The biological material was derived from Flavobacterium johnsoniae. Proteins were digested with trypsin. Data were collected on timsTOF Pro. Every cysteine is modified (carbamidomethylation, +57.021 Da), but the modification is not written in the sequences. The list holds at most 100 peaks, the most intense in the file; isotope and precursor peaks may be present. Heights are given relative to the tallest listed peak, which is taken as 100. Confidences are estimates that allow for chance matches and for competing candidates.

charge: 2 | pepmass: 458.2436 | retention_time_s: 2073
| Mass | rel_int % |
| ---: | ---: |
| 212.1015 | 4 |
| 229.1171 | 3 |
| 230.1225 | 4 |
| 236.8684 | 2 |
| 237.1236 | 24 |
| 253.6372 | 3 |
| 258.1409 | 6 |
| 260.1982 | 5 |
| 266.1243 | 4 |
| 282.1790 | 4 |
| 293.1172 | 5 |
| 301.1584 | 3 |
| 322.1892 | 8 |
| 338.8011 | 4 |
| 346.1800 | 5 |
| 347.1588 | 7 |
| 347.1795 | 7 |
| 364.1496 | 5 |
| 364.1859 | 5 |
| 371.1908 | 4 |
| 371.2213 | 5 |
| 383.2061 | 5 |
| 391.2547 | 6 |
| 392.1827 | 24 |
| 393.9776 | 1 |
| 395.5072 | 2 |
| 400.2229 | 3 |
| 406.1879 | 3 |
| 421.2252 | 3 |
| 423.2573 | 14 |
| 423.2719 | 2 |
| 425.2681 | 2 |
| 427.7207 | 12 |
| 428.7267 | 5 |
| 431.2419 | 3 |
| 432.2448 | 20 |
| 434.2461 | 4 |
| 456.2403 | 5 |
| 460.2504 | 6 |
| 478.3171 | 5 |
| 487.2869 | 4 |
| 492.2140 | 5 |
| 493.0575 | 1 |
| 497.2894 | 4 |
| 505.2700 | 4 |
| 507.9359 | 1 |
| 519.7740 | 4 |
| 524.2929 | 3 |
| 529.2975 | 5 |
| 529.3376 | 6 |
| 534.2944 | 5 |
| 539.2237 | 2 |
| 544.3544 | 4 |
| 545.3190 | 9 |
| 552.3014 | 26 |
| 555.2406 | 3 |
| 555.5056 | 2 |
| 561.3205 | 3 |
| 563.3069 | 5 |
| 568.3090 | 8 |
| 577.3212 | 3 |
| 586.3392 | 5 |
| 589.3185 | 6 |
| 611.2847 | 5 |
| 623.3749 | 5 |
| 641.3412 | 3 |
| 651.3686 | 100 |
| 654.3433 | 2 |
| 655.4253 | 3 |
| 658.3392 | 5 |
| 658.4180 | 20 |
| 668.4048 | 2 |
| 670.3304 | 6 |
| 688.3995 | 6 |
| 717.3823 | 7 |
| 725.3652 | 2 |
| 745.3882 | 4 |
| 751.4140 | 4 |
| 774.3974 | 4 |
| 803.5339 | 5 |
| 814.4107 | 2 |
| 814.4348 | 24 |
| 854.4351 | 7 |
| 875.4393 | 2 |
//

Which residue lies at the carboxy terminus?
Residue: lysine (K).

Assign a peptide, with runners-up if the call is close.
TYVEYIK
Estimated confidence: 0.99
Also possible: none close

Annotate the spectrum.
a2 237.12, y2 260.20, b3-H2O 346.18, b3 364.19, internal YVE 392.18, y3 423.26, y4-H2O 534.29, y4 552.30, internal YVEY 555.24, y5 651.37, y6 814.43

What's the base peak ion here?
m/z 651.3686 is due to y5, that is, the last 5 residues (VEYIK), charge 1+.

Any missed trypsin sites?
The peptide contains none.

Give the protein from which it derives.
PAS domain S-box-containing protein (SAMN05444388_105270, A0A1M7BGP5), residues 167 to 173.